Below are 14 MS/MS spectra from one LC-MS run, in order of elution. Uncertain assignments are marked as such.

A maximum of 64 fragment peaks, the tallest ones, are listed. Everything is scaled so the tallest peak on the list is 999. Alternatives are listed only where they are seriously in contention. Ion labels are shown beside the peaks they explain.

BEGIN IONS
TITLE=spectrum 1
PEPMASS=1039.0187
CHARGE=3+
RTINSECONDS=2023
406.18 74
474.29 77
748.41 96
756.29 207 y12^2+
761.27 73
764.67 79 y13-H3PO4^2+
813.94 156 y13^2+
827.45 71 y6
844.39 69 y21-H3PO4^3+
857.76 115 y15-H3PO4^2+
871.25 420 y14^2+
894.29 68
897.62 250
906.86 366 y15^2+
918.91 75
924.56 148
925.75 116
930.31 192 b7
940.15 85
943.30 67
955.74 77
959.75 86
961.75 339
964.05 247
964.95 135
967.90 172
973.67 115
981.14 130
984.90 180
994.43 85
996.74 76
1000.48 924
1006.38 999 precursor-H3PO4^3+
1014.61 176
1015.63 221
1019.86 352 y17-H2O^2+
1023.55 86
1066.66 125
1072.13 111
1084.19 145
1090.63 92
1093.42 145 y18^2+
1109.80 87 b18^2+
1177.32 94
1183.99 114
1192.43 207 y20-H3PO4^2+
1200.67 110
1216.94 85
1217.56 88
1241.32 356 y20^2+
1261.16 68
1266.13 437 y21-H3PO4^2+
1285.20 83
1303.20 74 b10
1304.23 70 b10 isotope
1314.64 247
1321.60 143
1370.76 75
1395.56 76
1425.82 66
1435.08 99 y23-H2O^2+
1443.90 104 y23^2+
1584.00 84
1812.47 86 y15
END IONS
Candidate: EVEEFS[Phospho]EEEDADDS[Phospho]DDSEAEKQS[Phospho]QK (doubtful); EVEEFS[Phospho]EEEDADDS[Phospho]DDS[Phospho]EAEKQSQK (doubtful); EVEEFS[Phospho]EEEDADDSDDS[Phospho]EAEKQS[Phospho]QK (doubtful)
Too few site-determining ions to place the modification firmly.

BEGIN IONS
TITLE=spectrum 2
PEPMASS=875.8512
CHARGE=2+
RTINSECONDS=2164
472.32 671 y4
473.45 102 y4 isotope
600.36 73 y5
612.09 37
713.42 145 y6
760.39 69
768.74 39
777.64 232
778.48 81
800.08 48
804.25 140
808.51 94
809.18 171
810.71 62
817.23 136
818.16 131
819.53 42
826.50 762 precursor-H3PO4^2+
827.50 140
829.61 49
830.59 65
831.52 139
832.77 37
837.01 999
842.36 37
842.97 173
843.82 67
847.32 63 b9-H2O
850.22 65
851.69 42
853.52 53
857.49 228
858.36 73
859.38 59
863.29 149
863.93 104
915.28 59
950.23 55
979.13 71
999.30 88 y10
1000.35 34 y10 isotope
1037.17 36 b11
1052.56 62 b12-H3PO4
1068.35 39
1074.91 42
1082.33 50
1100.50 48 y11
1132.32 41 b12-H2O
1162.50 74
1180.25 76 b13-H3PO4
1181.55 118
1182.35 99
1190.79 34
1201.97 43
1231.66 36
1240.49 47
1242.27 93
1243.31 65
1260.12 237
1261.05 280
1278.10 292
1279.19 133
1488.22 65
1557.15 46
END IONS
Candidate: S[Phospho]NSS[Phospho]GGTGGGDLQPSLR with an M+1 precursor (doubtful); S[Phospho]NS[Phospho]SGGTGGGDLQPSLR with an M+1 precursor (doubtful); SNS[Phospho]S[Phospho]GGTGGGDLQPSLR with an M+1 precursor (doubtful)
Too few site-determining ions to place the modification firmly.

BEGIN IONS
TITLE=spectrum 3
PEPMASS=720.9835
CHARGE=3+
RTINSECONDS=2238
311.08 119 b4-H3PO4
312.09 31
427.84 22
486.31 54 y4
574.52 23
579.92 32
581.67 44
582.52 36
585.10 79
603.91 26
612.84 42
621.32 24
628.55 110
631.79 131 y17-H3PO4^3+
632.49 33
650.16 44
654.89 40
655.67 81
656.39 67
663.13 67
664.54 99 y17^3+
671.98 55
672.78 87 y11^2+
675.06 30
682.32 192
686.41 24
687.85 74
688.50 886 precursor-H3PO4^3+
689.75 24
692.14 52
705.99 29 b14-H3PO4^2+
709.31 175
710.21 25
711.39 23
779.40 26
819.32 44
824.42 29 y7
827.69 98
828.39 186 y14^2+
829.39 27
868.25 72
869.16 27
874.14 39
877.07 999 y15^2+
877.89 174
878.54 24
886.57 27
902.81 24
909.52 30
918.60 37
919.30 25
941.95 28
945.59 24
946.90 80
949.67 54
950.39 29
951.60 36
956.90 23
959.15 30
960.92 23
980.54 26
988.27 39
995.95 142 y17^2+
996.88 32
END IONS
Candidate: GIGT[Phospho]PPNTT[Phospho]PIKNGS[Phospho]PEIK (leaning); GIGT[Phospho]PPNT[Phospho]TPIKNGS[Phospho]PEIK (doubtful)
Too few site-determining ions to place the modification firmly.

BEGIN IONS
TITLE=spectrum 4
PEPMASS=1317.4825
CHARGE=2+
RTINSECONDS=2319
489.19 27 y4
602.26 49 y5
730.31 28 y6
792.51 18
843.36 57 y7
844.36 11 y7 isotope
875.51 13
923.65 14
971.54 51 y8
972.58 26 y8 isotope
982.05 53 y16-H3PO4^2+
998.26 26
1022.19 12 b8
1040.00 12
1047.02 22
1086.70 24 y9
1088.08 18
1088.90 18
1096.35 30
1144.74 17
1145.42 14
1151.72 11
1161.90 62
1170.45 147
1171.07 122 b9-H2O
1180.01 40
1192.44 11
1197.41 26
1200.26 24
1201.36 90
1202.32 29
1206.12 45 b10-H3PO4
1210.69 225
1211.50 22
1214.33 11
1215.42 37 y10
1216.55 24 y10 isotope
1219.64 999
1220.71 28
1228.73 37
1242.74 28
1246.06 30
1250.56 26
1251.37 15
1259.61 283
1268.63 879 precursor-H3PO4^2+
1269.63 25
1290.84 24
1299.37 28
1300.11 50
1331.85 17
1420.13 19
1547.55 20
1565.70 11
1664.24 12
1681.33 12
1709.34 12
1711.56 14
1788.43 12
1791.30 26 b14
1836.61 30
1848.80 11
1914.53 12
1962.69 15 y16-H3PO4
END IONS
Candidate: SEELDNS[Phospho]S[Phospho]S[Phospho]DDEDKLQIQEGR (leaning)

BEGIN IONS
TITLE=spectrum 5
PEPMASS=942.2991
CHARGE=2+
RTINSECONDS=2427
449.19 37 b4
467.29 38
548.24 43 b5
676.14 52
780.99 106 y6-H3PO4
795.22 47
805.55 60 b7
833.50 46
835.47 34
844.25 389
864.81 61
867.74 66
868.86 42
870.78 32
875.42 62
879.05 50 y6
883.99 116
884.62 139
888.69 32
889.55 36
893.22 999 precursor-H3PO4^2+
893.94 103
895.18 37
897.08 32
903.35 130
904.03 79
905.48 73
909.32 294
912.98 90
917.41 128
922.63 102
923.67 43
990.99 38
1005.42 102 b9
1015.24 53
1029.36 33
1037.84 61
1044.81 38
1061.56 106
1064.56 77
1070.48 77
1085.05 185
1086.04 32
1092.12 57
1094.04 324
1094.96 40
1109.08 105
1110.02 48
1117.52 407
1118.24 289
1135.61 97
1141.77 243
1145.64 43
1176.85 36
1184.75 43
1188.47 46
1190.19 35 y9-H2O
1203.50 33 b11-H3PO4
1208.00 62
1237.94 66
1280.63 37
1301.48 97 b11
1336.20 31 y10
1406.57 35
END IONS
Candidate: FSVDVKEAET[Phospho]DS[Phospho]DS[Phospho]D (confident)

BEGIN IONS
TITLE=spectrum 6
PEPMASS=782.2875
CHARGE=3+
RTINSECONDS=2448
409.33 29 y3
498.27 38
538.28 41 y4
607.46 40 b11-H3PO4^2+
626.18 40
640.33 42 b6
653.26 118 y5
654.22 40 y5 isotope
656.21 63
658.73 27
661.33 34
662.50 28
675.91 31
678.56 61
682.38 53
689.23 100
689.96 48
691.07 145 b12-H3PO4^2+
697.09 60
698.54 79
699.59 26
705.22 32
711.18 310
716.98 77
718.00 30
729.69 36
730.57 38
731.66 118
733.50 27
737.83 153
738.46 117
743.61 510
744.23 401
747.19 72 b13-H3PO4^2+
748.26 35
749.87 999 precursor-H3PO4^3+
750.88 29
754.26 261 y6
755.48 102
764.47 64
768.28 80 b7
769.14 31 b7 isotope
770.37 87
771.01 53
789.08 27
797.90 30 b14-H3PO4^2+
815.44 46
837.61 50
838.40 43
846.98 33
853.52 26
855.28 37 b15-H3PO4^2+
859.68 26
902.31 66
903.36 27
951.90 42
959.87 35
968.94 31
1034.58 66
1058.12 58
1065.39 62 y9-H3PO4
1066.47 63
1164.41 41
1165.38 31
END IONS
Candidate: ASSVS[Phospho]KQS[Phospho]SC[Carbamidomethyl]ES[Phospho]ITDEFSR (doubtful); ASSVS[Phospho]KQSS[Phospho]C[Carbamidomethyl]ES[Phospho]ITDEFSR (doubtful); ASS[Phospho]VSKQS[Phospho]SC[Carbamidomethyl]ES[Phospho]ITDEFSR (doubtful); AS[Phospho]SVSKQS[Phospho]SC[Carbamidomethyl]ES[Phospho]ITDEFSR (doubtful)
Too few site-determining ions to place the modification firmly.

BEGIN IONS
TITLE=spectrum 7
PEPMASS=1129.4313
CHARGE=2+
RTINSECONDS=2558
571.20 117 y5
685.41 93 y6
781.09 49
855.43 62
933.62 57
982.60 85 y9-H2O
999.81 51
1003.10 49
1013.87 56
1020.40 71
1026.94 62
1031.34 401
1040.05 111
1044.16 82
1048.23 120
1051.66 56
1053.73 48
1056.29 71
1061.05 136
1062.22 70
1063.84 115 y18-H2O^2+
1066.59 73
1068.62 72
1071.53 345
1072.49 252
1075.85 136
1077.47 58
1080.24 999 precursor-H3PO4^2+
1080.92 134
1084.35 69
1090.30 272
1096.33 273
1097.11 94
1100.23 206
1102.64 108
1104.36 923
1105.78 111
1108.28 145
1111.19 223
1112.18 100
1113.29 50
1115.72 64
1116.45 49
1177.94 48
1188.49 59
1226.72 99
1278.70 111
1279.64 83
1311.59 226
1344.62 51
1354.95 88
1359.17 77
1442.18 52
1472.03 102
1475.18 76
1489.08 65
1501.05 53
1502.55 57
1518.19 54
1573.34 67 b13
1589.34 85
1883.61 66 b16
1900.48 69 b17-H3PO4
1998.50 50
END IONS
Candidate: IQASELS[Phospho]DS[Phospho]S[Phospho]GEENPVDLK (doubtful); IQAS[Phospho]ELS[Phospho]DSS[Phospho]GEENPVDLK (doubtful); IQAS[Phospho]ELS[Phospho]DS[Phospho]SGEENPVDLK (doubtful); IQAS[Phospho]ELSDS[Phospho]S[Phospho]GEENPVDLK (doubtful)
Too few site-determining ions to place the modification firmly.

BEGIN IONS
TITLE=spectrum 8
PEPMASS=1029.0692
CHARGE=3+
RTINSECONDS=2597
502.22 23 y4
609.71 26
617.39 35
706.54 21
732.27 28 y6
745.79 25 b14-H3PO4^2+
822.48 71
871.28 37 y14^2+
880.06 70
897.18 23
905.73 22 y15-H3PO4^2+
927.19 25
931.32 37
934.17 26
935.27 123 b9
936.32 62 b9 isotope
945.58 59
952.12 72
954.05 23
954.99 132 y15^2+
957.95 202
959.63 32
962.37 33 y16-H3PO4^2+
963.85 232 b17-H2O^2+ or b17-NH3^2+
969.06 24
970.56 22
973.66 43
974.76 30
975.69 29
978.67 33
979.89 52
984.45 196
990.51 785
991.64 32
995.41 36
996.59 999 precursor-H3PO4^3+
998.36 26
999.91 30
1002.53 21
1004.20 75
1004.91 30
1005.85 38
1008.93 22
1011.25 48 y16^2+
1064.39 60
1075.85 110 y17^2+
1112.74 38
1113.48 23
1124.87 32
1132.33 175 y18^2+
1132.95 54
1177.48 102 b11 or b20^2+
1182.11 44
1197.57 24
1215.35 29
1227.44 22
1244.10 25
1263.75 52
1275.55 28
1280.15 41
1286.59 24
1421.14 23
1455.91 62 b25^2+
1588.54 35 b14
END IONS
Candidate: TPAEQPVVIEIS[Phospho]DES[Phospho]TSS[Phospho]DQDDQQAR (doubtful); TPAEQPVVIEIS[Phospho]DES[Phospho]TS[Phospho]SDQDDQQAR (doubtful); TPAEQPVVIEIS[Phospho]DESTS[Phospho]S[Phospho]DQDDQQAR (doubtful); TPAEQPVVIEIS[Phospho]DEST[Phospho]SS[Phospho]DQDDQQAR (doubtful)
Too few site-determining ions to place the modification firmly.

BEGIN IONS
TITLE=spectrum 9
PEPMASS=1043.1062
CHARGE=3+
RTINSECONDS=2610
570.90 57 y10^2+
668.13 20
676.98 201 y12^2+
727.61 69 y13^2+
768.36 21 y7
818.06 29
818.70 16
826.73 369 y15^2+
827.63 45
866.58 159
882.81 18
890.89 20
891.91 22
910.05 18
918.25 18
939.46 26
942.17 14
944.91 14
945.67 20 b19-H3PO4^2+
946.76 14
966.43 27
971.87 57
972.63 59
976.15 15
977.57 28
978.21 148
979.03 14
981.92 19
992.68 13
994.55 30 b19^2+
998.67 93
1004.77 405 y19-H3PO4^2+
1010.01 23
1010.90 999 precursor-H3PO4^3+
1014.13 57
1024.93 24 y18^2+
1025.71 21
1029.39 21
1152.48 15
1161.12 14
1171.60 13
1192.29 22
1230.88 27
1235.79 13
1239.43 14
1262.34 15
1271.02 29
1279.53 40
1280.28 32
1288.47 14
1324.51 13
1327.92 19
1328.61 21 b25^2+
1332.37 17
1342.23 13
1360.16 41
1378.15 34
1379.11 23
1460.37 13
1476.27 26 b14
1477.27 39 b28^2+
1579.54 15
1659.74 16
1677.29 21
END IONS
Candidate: TNS[Phospho]GIS[Phospho]SASGGS[Phospho]TEPTTPDSERPAQALLR (doubtful); TNS[Phospho]GISS[Phospho]ASGGS[Phospho]TEPTTPDSERPAQALLR (doubtful); T[Phospho]NSGIS[Phospho]SASGGS[Phospho]TEPTTPDSERPAQALLR (doubtful); T[Phospho]NSGISS[Phospho]ASGGS[Phospho]TEPTTPDSERPAQALLR (doubtful)
Too few site-determining ions to place the modification firmly.

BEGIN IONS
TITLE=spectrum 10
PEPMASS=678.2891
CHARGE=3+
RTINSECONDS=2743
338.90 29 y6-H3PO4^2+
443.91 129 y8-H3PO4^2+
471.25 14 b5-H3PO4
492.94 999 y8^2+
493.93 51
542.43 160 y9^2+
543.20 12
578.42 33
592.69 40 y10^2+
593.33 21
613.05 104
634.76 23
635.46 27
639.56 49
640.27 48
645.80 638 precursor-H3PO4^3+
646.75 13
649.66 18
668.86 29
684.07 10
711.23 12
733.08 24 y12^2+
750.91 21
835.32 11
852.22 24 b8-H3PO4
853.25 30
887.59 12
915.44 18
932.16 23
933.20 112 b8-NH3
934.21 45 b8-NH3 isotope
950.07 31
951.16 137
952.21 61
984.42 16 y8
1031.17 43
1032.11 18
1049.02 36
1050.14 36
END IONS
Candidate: SDS[Phospho]QAS[Phospho]LTVPLS[Phospho]PHVVR (tentative); S[Phospho]DSQAS[Phospho]LTVPLS[Phospho]PHVVR (doubtful)
Too few site-determining ions to place the modification firmly.

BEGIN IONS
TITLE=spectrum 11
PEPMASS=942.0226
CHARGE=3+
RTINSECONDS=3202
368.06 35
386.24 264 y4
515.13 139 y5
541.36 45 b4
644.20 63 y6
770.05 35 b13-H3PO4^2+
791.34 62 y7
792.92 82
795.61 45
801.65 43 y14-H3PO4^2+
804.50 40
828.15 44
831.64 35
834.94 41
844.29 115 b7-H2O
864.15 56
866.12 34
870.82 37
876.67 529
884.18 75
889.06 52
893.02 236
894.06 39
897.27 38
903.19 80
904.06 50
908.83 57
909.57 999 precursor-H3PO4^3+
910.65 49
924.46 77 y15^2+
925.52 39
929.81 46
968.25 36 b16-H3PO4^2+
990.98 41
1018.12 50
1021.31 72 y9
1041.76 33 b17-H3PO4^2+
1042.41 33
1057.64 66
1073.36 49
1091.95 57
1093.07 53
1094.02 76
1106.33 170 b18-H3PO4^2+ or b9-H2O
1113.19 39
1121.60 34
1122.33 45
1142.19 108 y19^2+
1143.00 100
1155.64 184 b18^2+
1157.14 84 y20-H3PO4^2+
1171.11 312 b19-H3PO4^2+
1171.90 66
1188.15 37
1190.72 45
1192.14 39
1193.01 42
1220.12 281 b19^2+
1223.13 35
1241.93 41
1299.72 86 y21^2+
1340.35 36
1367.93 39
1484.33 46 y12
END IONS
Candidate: LLWKPS[Phospho]GDFTDS[Phospho]ES[Phospho]DDFEEPGGR (tentative); LLWKPS[Phospho]GDFT[Phospho]DSES[Phospho]DDFEEPGGR (doubtful); LLWKPSGDFT[Phospho]DS[Phospho]ES[Phospho]DDFEEPGGR (doubtful); LLWKPS[Phospho]GDFT[Phospho]DS[Phospho]ESDDFEEPGGR (doubtful)
Too few site-determining ions to place the modification firmly.

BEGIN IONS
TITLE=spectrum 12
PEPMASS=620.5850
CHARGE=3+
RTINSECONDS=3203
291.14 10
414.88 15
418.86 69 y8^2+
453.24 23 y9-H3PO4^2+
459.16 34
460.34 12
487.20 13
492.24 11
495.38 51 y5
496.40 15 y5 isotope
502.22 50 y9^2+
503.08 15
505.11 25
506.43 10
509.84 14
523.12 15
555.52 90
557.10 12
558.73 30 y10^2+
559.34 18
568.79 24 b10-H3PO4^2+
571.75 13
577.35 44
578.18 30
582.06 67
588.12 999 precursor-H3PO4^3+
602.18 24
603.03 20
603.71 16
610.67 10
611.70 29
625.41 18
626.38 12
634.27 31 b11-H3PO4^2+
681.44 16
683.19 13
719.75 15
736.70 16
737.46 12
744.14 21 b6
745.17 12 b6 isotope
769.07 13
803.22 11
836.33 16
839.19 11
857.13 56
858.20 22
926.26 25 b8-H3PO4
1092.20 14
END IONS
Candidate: KPS[Phospho]S[Phospho]PSLS[Phospho]PLMGFGSK (fairly confident); KPSS[Phospho]PS[Phospho]LS[Phospho]PLMGFGSK (doubtful)
Too few site-determining ions to place the modification firmly.

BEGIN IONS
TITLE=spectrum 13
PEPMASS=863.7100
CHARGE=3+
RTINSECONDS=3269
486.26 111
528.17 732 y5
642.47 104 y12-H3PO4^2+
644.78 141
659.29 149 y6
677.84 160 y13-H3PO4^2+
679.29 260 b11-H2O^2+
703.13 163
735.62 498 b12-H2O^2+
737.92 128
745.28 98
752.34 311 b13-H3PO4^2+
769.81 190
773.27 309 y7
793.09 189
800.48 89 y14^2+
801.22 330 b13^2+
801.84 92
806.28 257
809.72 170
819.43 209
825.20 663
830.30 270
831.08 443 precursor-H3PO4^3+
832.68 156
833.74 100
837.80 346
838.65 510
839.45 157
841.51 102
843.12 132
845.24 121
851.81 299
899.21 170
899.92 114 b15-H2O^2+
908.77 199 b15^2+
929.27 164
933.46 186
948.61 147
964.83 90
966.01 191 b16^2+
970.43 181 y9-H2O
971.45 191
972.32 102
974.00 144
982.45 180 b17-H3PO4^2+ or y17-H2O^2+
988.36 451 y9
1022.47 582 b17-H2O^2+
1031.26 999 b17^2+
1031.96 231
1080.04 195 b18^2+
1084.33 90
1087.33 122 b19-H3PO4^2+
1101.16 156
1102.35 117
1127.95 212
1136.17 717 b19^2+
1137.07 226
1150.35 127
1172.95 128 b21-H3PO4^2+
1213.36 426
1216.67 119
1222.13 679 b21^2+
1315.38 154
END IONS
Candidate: AQLS[Phospho]KQS[Phospho]SFAS[Phospho]LLNTNMPIGNK (tentative); AQLS[Phospho]KQSS[Phospho]FAS[Phospho]LLNTNMPIGNK (doubtful); AQLS[Phospho]KQS[Phospho]S[Phospho]FASLLNTNMPIGNK (doubtful)
Too few site-determining ions to place the modification firmly.

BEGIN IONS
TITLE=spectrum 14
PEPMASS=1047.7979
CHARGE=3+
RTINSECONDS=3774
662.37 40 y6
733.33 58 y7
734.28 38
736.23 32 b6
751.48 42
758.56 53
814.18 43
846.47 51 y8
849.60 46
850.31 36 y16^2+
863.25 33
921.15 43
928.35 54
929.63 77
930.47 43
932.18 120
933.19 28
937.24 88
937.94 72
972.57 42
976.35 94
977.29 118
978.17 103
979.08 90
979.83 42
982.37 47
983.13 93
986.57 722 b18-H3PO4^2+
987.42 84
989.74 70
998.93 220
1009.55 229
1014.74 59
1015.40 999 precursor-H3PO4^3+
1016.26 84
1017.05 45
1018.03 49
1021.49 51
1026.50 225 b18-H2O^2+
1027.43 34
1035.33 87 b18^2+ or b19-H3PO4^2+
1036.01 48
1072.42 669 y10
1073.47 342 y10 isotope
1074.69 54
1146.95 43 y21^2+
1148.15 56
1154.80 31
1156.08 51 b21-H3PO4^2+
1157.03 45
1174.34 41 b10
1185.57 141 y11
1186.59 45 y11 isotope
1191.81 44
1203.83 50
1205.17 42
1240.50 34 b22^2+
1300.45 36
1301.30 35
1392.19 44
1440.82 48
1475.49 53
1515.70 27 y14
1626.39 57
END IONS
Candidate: TRS[Phospho]PDVIS[Phospho]SAS[Phospho]TALSQDIPEIASEALSR (doubtful); TRS[Phospho]PDVIS[Phospho]SAST[Phospho]ALSQDIPEIASEALSR (doubtful); TRS[Phospho]PDVISS[Phospho]AS[Phospho]TALSQDIPEIASEALSR (doubtful); TRS[Phospho]PDVISS[Phospho]AST[Phospho]ALSQDIPEIASEALSR (doubtful)
Too few site-determining ions to place the modification firmly.

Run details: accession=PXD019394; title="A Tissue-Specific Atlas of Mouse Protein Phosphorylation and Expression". The specimen is from Mus musculus. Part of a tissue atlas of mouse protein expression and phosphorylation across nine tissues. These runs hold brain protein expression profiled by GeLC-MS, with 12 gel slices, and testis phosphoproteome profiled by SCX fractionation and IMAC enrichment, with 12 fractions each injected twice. Enzyme: trypsin. Instrument and fragmentation method: LTQ Orbitrap, CID. Expect fragment mass errors of up to 0.5 m/z.